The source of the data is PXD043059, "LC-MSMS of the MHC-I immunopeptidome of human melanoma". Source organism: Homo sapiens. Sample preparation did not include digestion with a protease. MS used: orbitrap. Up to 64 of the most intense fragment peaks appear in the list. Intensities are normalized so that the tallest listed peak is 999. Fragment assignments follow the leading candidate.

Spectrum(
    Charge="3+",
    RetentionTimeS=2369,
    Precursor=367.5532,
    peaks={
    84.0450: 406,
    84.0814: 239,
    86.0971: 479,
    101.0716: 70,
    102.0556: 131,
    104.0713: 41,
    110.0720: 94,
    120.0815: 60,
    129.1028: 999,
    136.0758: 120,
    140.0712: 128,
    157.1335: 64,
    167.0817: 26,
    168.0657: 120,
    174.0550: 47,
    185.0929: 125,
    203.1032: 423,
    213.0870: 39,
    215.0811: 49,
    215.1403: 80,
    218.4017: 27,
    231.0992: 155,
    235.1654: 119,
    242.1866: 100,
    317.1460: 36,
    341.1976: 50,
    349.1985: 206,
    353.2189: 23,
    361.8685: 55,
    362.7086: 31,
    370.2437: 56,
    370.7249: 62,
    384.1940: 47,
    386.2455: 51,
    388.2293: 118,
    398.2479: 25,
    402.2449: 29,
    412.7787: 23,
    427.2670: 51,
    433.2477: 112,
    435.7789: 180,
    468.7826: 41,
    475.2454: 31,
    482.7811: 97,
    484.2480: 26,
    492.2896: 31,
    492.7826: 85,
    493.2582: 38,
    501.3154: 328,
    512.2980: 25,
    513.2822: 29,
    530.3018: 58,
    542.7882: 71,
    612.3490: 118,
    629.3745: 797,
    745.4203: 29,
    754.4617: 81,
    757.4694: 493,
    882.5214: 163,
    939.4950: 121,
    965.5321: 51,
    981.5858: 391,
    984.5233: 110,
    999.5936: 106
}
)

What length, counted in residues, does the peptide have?
The peptide has 9 residues.

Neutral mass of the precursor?
1099.638 Da, obtained as 3 × (m/z − 1.00728).

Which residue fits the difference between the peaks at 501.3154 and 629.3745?
Gap 128.0591: glutamine (Q), residue mass 128.0586.

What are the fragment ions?
388.23: y3 +RNV
501.32: y4 +L
629.37: y5 +Q
757.47: y6 +K
435.78: y7++ +L
999.59: y8 +E
231.10: b2 +TE
492.29: b8++
612.35: y5-NH3
370.72: y6-NH3++
427.27: y7-NH3++
981.59: y8-H2O
213.09: b2-H2O
203.10: a2
242.19: internal LK
370.24: internal LKQ
512.30: internal QLRN
84.05: imm E-H2O
84.08: imm K-NH3
86.10: imm L/I
101.07: imm Q
102.06: imm E

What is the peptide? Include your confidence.
TELKQLRNV (firm)